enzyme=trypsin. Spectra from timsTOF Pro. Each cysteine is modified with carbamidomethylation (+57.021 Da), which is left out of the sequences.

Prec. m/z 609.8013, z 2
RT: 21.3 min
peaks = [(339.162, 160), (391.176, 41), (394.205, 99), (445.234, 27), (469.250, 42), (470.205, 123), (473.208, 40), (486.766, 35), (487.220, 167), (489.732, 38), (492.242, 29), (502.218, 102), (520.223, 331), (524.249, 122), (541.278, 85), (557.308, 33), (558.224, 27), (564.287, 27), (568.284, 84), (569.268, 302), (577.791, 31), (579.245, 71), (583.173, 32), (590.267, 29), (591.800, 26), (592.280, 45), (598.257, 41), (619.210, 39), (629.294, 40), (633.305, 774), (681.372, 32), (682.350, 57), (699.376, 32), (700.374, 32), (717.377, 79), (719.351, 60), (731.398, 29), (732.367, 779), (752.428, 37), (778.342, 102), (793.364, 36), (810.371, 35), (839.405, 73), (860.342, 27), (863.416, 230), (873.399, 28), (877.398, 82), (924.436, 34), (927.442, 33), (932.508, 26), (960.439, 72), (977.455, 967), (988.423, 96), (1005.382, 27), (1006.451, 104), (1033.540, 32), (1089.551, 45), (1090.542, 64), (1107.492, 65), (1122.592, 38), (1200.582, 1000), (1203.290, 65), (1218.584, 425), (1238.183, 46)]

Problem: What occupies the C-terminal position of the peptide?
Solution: Lysine, written K.

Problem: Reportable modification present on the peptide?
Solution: No, none.

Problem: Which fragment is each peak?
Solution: {"391.176": "y3", "520.223": "y4", "633.305": "y5", "732.367": "y6", "863.416": "y7", "977.455": "y8", "1090.542": "y9", "699.376": "b6", "502.218": "y4-H2O", "960.439": "y8-NH3", "339.162": "b3-NH3", "470.205": "b4-NH3", "568.284": "b5-H2O", "569.268": "b5-NH3", "681.372": "b6-H2O", "682.350": "b6-NH3"}

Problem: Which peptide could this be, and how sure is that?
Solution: QINMVIEDEK (prob. 0.99)

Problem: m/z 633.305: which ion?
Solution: You are looking at y5 at m/z 633.305, which corresponds to the last 5 residues (IEDEK), charge 1+.

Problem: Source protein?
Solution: Elongation factor 1-beta (PDIGIT_LOCUS971, A0A9W4U0U8), residues 192 to 201.